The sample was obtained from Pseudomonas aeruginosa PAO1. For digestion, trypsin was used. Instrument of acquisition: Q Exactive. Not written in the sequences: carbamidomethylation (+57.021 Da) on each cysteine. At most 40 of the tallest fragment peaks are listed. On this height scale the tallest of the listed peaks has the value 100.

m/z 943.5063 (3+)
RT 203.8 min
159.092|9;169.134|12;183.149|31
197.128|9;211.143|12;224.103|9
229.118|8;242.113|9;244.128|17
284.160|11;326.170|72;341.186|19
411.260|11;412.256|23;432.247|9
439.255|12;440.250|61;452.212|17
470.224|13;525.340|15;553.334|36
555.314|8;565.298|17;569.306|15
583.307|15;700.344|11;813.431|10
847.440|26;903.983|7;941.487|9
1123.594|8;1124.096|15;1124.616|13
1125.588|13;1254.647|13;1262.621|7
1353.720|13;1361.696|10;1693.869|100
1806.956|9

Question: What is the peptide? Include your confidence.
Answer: GSPIDLPVSGVIPGWVEALQLMHVGEK (99%)

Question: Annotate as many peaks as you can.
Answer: 432.247 is y(4), 569.306 is y(5), 700.344 is y(6), 813.431 is y(7), 941.487 is y(8), 1254.647 is y(11), 1353.720 is y(12), 1693.869 is y(15), 847.440 is y(15)++, 1806.956 is y(16), 903.983 is y(16)++, 1123.594 is y(21)++, 242.113 is b(3), 470.224 is b(5), 583.307 is b(6), 224.103 is b(3)-H2O, 452.212 is b(5)-H2O, 565.298 is b(6)-H2O, 555.314 is a(6), 169.134 is internal-PV-CO, 183.149 is internal-PI-CO, 197.128 is internal-PV, 211.143 is internal-PI, 229.118 is internal-ID, 244.128 is internal-VSG, 284.160 is internal-PVS, 326.170 is internal-PID, 439.255 is internal-PIDL, 440.250 is internal-PVSGV, 553.334 is internal-PVSGVI, 159.092 is imm. W, 1124.096 is y(21)++ M+1

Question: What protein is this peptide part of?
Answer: Peptidyl-prolyl cis-trans isomerase (PA3262, Q9HYX8), residues 166 to 192.

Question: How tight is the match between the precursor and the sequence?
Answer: Since the calculated m/z is 943.5054, the error works out to +1.0 ppm.